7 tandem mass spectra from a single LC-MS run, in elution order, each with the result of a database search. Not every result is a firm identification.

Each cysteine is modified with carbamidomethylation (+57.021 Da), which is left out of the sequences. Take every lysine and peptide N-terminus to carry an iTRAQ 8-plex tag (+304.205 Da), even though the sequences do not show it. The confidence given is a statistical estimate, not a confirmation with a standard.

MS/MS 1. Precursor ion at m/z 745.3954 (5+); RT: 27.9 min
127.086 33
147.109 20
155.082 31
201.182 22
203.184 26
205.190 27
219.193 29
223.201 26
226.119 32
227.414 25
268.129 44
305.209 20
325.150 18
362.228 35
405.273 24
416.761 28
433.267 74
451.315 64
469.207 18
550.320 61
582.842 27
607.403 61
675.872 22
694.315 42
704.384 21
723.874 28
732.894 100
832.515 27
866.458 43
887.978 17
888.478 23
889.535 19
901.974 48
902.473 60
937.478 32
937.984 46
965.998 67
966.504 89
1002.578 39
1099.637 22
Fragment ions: 451.315 = y1; 607.403 = y3; 832.515 = y5; 416.761 = y5++; 889.535 = y6; 1002.578 = y7; 1099.637 = y8; 550.320 = y8++; 362.228 = b1; 433.267 = b2; 582.842 = b6++; 675.872 = b8++; 704.384 = b9++; 732.894 = b10++; 866.458 = b13++; 901.974 = b14++; 965.998 = b16++; 887.978 = y17-H2O++; 405.273 = a2; 127.086 = internal-GP-CO; 155.082 = internal-GP; 226.119 = internal-PQ; 268.129 = internal-GPP[Oxidation]; 325.150 = internal-GGPP[Oxidation]; 305.209 = tag ion; 888.478 = y17-H2O++ iso1; 902.473 = b14++ iso1; 966.504 = b16++ iso1
Likeliest peptide: GAP[Oxidation]GEKGEGGPP[Oxidation]GAAGPP[Oxidation]GGSGPAGPP[Oxidation]GPQGVK (very low)
Observed mass: 3721.941 Da

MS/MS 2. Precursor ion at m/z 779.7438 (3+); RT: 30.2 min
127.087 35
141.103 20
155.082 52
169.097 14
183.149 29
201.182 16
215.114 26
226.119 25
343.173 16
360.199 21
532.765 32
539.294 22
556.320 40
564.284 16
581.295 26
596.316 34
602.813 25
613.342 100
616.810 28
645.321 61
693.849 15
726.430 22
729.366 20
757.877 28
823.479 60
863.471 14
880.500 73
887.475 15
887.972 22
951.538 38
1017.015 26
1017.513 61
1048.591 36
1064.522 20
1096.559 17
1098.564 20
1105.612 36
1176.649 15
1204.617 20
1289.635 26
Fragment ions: no assignments
Likeliest peptide: no peptide assigned
Observed mass: 2336.210 Da

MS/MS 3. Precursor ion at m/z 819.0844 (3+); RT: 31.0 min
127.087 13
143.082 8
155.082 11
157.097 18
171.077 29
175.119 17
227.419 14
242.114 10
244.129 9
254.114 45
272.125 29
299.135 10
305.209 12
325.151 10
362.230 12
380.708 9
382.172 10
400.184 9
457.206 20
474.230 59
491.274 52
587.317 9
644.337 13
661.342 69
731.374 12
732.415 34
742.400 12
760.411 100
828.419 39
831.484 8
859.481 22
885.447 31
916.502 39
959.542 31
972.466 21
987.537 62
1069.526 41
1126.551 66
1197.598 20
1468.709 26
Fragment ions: 175.119 = y1; 474.230 = y4; 587.317 = y5; 644.337 = y6; 731.374 = y7; 828.419 = y8; 885.447 = y9; 972.466 = y10; 1069.526 = y11; 1126.551 = y12; 1197.598 = y13; 1468.709 = y16; 362.230 = b1; 491.274 = b2; 661.342 = b4; 760.411 = b5; 859.481 = b6; 916.502 = b7; 987.537 = b8; 457.206 = y4-NH3; 742.400 = b5-H2O; 732.415 = a5; 831.484 = a6; 959.542 = a8; 127.087 = internal-GP-CO; 143.082 = internal-P[Oxidation]G-CO; 155.082 = internal-GP; 157.097 = internal-GV; 171.077 = internal-P[Oxidation]G; 242.114 = internal-GAP[Oxidation]; 254.114 = internal-P[Oxidation]GT-H2O; 272.125 = internal-P[Oxidation]GT; 299.135 = internal-GAP[Oxidation]G; 400.184 = internal-P[Oxidation]GTAG
Likeliest peptide: GEP[Oxidation]GVVGAP[Oxidation]GTAGPSGPSGLP[Oxidation]GER (medium)
Observed mass: 2454.231 Da

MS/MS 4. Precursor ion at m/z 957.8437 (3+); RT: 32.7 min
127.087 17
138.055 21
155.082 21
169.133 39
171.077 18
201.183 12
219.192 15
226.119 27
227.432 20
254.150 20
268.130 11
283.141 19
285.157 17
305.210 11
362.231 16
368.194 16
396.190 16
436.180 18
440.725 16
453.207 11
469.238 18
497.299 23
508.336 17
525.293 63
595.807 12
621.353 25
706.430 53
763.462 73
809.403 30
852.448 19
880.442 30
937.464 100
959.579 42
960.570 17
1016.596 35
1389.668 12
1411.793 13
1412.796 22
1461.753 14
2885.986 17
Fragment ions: 508.336 = y2; 706.430 = y4; 763.462 = y5; 959.579 = y7; 1016.596 = y8; 621.353 = y10++; 1411.793 = y12; 362.231 = b1; 525.293 = b2; 809.403 = b5; 880.442 = b6; 937.464 = b7; 497.299 = a2; 852.448 = a6; 127.087 = internal-GP-CO; 155.082 = internal-GP; 171.077 = internal-P[Oxidation]G; 226.119 = internal-PQ; 254.150 = internal-GPV; 453.207 = internal-P[Oxidation]GPQG; 305.210 = tag ion; 1412.796 = y12 iso1
Likeliest peptide: GYP[Oxidation]GNAGPVGAAGAP[Oxidation]GPQGPVGPTGK (very low)
Observed mass: 2870.509 Da

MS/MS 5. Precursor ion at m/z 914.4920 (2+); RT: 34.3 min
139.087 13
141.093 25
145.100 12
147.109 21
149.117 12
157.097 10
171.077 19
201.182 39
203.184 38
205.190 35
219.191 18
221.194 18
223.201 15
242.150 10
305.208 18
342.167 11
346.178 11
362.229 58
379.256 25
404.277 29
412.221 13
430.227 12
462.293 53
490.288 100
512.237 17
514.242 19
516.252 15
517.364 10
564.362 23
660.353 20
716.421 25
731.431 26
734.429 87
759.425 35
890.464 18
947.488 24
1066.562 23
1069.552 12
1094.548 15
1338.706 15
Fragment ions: 564.362 = y2; 734.429 = y4; 1069.552 = y7; 1338.706 = y10; 362.229 = b1; 490.288 = b2; 660.353 = b4; 759.425 = b5; 890.464 = b6; 947.488 = b7; 1094.548 = b8; 716.421 = y4-H2O; 462.293 = a2; 731.431 = a5; 1066.562 = a8; 157.097 = internal-GV; 171.077 = internal-P[Oxidation]G; 305.208 = tag ion
Likeliest peptide: GQP[Oxidation]GVMGFP[Oxidation]GP[Oxidation]K (medium)
Observed mass: 1826.969 Da

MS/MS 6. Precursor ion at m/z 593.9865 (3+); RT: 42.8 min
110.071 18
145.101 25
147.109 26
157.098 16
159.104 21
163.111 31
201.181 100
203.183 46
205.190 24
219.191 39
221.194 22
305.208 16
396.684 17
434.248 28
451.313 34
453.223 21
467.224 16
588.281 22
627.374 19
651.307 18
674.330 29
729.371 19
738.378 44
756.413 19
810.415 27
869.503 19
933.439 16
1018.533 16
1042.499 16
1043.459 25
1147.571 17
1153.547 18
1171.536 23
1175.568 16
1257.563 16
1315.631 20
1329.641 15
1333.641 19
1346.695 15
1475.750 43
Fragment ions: 451.313 = y1; 756.413 = y4; 869.503 = y5; 1346.695 = y9; 434.248 = b1; 651.307 = b3; 1175.568 = b7; 1329.641 = b9; 1147.571 = a7
Likeliest peptide: EGCFLLEGPK + a sodium ion in place of a proton (+21.982 Da) (site open) (fairly high)
Observed mass: 1778.938 Da

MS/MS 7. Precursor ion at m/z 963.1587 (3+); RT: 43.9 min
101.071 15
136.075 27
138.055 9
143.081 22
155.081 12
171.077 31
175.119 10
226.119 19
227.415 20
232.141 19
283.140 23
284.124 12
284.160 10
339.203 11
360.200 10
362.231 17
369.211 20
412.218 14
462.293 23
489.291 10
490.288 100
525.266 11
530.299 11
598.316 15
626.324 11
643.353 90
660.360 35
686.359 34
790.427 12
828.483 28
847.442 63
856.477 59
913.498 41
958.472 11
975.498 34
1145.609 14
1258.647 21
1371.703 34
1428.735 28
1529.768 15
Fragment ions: 175.119 = y1; 232.141 = y2; 360.200 = y3; 530.299 = y5; 643.353 = y6; 790.427 = y7; 847.442 = y8; 975.498 = y9; 1145.609 = y11; 1258.647 = y12; 1371.703 = y13; 686.359 = y13++; 1428.735 = y14; 1529.768 = y15; 362.231 = b1; 490.288 = b2; 660.360 = b4; 856.477 = b6; 913.498 = b7; 626.324 = y6-NH3; 958.472 = y9-NH3; 462.293 = a2; 828.483 = a6; 143.081 = internal-P[Oxidation]G-CO; 155.081 = internal-GP; 171.077 = internal-P[Oxidation]G; 226.119 = internal-PQ; 283.140 = internal-GPQ; 284.124 = internal-GP[Oxidation]P[Oxidation]; 284.160 = internal-P[Oxidation]GL; 412.218 = internal-P[Oxidation]GLQ; 525.266 = internal-P[Oxidation]P[Oxidation]GLQ; 101.071 = immonium Q; 136.075 = immonium Y
Likeliest peptide: GQP[Oxidation]GPVGPQGYTGP[Oxidation]P[Oxidation]GLQGFP[Oxidation]GLQGR (medium)
Observed mass: 2886.454 Da

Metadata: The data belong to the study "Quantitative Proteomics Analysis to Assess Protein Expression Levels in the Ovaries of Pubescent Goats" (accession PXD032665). Sample origin: Capra hircus. Experimental condition: strain: Anhui white goat; material: ovary; itraq mix: prepubertal and pubertal ovaries. The sample was digested using trypsin. For these measurements the instrument was Q Exactive HF.